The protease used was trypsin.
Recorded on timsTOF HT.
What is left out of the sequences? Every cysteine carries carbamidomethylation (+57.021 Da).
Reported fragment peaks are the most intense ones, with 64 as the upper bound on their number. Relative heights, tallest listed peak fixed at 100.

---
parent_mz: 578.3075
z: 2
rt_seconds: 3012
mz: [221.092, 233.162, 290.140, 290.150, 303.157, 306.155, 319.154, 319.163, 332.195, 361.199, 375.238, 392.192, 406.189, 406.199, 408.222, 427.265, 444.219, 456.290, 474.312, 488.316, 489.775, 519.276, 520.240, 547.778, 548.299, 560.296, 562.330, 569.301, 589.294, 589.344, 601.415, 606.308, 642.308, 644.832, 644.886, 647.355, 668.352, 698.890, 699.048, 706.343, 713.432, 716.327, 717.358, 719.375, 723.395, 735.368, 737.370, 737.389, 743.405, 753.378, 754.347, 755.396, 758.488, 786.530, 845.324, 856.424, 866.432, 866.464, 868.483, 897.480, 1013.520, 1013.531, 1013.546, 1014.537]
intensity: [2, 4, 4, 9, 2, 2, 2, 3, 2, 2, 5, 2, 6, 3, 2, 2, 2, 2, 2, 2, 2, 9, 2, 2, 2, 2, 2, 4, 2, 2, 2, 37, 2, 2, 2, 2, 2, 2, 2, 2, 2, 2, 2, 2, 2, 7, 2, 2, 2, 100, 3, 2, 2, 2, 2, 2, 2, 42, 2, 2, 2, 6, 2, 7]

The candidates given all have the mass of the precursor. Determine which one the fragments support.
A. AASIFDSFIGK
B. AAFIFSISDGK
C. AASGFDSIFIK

AAFIFSISDGK, candidate B. The counts of b and y ions that match are 1 for A, 8 for B and 1 for C.

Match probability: 0.99
Interpreted peaks:
m/z 290.150: b3
m/z 319.163: y3
m/z 332.195: int AFI
m/z 406.189: y4
m/z 519.276: y5
m/z 569.301: p-H2O^2
m/z 606.308: y6
m/z 735.368: y7-H2O
m/z 753.378: y7
m/z 866.464: y8
m/z 1013.531: y9
m/z 1014.537: y9+i